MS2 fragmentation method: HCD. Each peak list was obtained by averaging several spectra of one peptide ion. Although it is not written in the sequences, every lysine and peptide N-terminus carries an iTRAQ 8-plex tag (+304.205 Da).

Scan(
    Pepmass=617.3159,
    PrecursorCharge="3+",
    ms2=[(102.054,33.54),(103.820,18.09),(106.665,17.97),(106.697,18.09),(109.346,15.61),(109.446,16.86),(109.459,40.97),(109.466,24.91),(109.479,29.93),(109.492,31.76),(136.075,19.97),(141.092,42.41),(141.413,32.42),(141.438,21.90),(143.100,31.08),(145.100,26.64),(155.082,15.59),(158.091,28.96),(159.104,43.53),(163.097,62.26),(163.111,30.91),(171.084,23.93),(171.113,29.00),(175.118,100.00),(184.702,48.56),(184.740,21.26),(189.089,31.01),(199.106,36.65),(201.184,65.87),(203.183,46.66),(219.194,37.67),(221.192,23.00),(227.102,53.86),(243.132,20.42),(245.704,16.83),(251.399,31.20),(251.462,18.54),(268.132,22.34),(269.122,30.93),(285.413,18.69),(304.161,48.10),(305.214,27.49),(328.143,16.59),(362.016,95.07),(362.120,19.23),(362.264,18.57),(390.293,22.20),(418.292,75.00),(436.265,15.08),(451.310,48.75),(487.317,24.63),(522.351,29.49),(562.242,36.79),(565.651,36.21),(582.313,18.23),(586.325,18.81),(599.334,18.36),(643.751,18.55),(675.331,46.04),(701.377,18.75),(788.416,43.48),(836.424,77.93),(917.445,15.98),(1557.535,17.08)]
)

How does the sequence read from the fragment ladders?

With m/z 617.3159 and charge 3+, the precursor has a neutral mass of 1848.926 Da.

y fragments, read from the C-terminus, starting with one water and one proton (19.018):
y1 175.118: +156.100 = R
y2 304.161: +129.043 = E
y4 562.242: +258.081 = a gap consistent with E + E
y5 675.331: +113.089 = L/I
y6 788.416: +113.085 = L/I
y7 917.445: +129.029 = E
Step from the final y ion to the whole peptide (MH+): 932.49 = an unassigned stretch

The b ions, taken from the N-terminus, build up from a proton (1.007):
b1 418.292: +417.285 = L/I with the terminal +304.21
b ion 836.424: +418.132 = an unassigned stretch

Joining the ladders at b 836.424 and y 917.445: 97.07 = P

So far the sequence reads L<418.132>PELL<258.081>ER, with masses in place of the unread parts. Read L as L or I.

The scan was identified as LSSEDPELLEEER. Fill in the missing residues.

SSED weighs 418.134, for the gap of 418.132.
EE weighs 258.085, for the gap of 258.081.
Whole peptide: calculated 1848.926 Da, measured 1848.926.

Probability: 99%
Fragment annotation:
ion	m/z
y1	175.118
y2	304.161
y4	562.242
y5	675.331
y6	788.416
y7	917.445
b1	418.292
b5	836.424
y1-17	158.091
b2-18	487.317
a1	390.293
int PELLE	582.313
Imm-E	102.054
whole tag	305.214